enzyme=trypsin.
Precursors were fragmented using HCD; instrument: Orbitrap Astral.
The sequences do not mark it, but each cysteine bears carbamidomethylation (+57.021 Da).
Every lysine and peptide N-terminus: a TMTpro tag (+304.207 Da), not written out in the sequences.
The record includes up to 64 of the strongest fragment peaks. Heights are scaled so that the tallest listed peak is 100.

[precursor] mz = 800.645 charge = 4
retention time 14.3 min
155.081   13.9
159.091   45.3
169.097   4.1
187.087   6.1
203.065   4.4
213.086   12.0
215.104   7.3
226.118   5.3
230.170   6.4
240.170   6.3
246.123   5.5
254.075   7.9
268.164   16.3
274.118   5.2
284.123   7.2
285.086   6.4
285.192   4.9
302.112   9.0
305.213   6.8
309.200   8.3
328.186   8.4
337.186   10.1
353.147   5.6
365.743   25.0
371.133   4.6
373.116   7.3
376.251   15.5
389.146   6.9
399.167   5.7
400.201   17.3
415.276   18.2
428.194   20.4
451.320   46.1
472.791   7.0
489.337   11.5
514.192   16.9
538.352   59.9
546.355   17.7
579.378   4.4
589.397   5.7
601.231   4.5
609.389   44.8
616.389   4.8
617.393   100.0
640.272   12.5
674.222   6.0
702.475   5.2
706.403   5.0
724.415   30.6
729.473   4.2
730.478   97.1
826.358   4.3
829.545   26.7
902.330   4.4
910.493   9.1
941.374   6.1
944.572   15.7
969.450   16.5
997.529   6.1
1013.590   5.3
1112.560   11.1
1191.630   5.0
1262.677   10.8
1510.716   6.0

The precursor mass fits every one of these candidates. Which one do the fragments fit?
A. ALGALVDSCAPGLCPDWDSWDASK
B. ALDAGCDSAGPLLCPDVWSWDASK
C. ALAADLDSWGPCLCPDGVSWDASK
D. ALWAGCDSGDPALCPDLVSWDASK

Which one? A, ALGALVDSCAPGLCPDWDSWDASK. Count the b and y ions that match: 18 for A, 8 for B, 8 for C and 8 for D.

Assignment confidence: 99%
Peak annotations: int. PG at 155.08, imm(W) at 159.09, int. AP at 169.10, int. DS at 203.07, int. PD at 213.09, int. VD at 215.10, int. APG at 226.12, int. SW-28 at 246.12, int. PGL at 268.16, int. SW at 274.12, int. DW at 302.11, tag ion at 305.21, int. LVD at 328.19, int. WDS-18 at 371.13, int. CPD at 373.12, b1 at 376.25, int. WDS at 389.15, int. PDW at 399.17, int. PGLC at 428.19, y1 at 451.32, b2 at 489.34, int. PDWD at 514.19, y2 at 538.35, b3 at 546.36, a4 at 589.40, y3 at 609.39, b4 at 617.39, int. PGLCPD at 640.27, y4-18 at 706.40, y4 at 724.42, b5 at 730.48, b6 at 829.55, y5 at 910.49, b7 at 944.57, y14^2+ at 969.45, y6 at 997.53, b8-18 at 1013.59, y7 at 1112.56, b9 at 1191.63, b10 at 1262.68, y10 at 1510.72